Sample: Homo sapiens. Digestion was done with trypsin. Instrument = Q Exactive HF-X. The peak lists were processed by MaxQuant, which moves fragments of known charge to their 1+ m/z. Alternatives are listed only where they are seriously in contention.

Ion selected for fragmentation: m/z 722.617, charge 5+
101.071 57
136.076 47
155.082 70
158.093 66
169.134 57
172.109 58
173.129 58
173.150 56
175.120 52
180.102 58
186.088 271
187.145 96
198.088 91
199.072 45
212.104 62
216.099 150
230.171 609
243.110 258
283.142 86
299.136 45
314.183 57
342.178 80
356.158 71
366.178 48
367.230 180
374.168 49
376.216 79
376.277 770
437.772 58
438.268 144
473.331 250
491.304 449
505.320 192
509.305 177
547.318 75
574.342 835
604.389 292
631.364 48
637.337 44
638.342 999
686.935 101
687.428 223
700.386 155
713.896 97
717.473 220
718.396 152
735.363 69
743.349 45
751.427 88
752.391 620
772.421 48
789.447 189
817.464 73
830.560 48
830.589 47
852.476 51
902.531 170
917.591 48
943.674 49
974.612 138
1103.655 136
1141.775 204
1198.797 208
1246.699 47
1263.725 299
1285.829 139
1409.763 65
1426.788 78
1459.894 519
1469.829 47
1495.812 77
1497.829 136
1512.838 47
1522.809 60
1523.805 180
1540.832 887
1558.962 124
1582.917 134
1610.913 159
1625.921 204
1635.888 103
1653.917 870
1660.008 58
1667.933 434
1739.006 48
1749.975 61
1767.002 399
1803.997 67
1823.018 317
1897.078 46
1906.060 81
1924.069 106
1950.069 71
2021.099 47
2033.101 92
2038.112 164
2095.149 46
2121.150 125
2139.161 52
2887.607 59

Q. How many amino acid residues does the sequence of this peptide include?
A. 30 amino acid residues.

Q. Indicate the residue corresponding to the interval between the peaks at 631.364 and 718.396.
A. The gap amounts to 87.032; the matching residue is serine (S) at residue mass 87.032.

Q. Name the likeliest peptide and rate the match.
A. [+229.1629]-TVSNSVPGRPVSSLGPGQTVSSSGPTIK[+229.1629]PK[+229.1629] - 99%

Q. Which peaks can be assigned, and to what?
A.
Imm-Q 101.071
int(GPG) 212.104
whole tag 230.171
int(PGQ) 283.142
y1 376.277
y2 473.331
b4 631.364
y9++ 686.935
b5-H2O 700.386
b5 718.396
b6 817.464
y3 830.589
y4 943.674
y6 1141.775
y7 1198.797
y8 1285.829
y10 1459.894
a13 1469.829
b13 1497.829
y11 1558.962
a14 1582.917
b14 1610.913
y12 1660.008
b15 1667.933
b17-H2O 1803.997
b18 1950.069
b19-H2O 2033.101